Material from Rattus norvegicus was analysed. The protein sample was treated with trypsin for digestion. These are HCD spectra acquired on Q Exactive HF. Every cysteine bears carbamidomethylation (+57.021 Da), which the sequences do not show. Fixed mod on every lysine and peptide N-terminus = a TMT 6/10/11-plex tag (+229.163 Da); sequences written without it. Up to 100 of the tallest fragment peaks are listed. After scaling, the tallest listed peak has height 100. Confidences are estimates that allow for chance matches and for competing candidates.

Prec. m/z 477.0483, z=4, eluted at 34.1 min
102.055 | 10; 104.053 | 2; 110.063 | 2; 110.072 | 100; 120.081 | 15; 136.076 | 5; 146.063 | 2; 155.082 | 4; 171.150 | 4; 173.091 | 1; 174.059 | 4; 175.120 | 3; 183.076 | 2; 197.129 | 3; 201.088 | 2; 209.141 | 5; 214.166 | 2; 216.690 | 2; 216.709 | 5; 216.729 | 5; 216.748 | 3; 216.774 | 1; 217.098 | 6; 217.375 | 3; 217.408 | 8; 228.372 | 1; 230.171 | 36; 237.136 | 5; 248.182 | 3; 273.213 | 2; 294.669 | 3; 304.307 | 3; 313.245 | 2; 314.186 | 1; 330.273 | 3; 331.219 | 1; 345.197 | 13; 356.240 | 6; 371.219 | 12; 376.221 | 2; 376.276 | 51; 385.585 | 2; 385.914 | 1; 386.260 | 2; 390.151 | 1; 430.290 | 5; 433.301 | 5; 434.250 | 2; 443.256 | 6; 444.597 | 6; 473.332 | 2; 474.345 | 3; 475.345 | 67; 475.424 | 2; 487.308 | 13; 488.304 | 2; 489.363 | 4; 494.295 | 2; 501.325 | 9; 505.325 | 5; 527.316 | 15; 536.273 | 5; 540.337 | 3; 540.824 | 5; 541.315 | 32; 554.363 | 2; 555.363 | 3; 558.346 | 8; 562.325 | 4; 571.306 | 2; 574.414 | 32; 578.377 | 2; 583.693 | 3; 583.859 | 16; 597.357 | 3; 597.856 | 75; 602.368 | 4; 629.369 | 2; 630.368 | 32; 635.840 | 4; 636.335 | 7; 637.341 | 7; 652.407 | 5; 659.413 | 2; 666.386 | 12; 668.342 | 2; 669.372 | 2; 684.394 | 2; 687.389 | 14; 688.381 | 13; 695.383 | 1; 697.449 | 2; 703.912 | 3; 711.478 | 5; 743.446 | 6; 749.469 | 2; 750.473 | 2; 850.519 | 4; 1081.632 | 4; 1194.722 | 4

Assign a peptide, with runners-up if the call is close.
DSRPLSPVLHVVK
Match probability: 0.99
Alternative assignments: none

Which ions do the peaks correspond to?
[(376.276, "y1"), (475.345, "y2"), (574.414, "y3"), (711.478, "y4"), (356.240, "y4 2+"), (554.363, "y8 2+"), (345.197, "b1"), (294.669, "b3 2+"), (443.256, "b6 2+"), (1081.632, "b8"), (541.315, "b8 2+"), (1194.722, "b9"), (597.856, "b9 2+"), (666.386, "b10 2+"), (444.597, "b10 3+"), (571.306, "b3-NH3"), (434.250, "b6-H2O 2+"), (197.129, "int PV"), (209.141, "int HV-CO"), (237.136, "int HV"), (494.295, "int PLSPV"), (110.072, "immonium H"), (230.171, "whole tag")]

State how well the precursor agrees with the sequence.
The calculated value is m/z 477.0476, and the resulting error is +1.5 ppm.